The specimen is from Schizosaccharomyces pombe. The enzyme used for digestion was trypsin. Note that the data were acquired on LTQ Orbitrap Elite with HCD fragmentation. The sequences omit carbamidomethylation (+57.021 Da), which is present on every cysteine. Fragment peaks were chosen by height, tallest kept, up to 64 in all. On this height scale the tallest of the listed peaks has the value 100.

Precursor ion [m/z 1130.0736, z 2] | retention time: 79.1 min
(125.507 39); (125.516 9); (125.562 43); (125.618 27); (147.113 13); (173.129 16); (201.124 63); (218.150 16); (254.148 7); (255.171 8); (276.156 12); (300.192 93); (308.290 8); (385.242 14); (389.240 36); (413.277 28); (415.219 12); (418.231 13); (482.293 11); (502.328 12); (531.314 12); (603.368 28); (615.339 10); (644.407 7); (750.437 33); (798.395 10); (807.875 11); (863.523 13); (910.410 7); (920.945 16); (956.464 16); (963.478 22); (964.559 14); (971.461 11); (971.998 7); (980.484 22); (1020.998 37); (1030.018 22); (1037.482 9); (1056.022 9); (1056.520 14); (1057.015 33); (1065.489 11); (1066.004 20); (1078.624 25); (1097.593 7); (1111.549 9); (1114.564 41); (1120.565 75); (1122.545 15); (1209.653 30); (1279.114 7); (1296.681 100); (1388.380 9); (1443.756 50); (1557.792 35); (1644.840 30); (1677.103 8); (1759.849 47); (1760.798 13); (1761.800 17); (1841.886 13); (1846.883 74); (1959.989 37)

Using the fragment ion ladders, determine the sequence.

The uncharged mass of the precursor at m/z 1130.0736 (2+) is 2258.133 Da.

y ladder (C-terminus first), start = water + proton (19.018):
y1 147.113: +128.095 = K
y2 276.156: +129.043 = E
y3 389.240: +113.084 = L/I
y4 502.328: +113.088 = L/I
y5 603.368: +101.040 = T
y6 750.437: +147.069 = F
y7 863.523: +113.086 = L/I
y8 964.559: +101.036 = T
y10 1209.653: +245.094 = possibly M + N (order not shown)
y11 1296.681: +87.028 = S
y12 1443.756: +147.075 = F
y13 1557.792: +114.036 = N
y14 1644.840: +87.048 = S
y15 1759.849: +115.009 = D
y16 1846.883: +87.034 = S
Whole peptide (MH+) minus the last y ion: 412.26 = a gap (residues unknown)

b series | from N-terminus | start H+ (1.007):
b2 201.124: +200.117 = possibly L/I + S, or T + V (order not shown)
b3 300.192: +99.068 = V
b4 413.277: +113.085 = L/I
b6 615.339: +202.062 = possibly A + M, or D + S (order not shown)
b? 963.478: +348.139 = a gap (residues unknown)

Result: <gap 200.117>VLSDSNFS<gap 245.094>TLFTLLEK, incomplete where a mass is shown. Each L may be isoleucine.

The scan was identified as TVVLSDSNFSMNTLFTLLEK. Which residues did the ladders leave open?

200.117: TV, 200.116 by calculation
245.094: MN, 245.083 by calculation
The whole peptide comes to 2258.150 Da, against 2258.133 measured.

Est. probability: 0.90
Peak identities: y1 = 147.113 | y2 = 276.156 | y3 = 389.240 | y4 = 502.328 | y5 = 603.368 | y6 = 750.437 | y7 = 863.523 | y8 = 964.559 | y9 = 1078.624 | y10 = 1209.653 | y11 = 1296.681 | y12 = 1443.756 | y13 = 1557.792 | y14 = 1644.840 | y15 = 1759.849 | y16 = 1846.883 | y17 = 1959.989 | y17 2+ = 980.484 | y18 2+ = 1030.018 | b2 = 201.124 | b3 = 300.192 | b4 = 413.277 | b6 = 615.339 | b9 = 963.478 | b5-H2O = 482.293 | b8-H2O = 798.395 | a2 = 173.129 | internal-VLSD = 415.219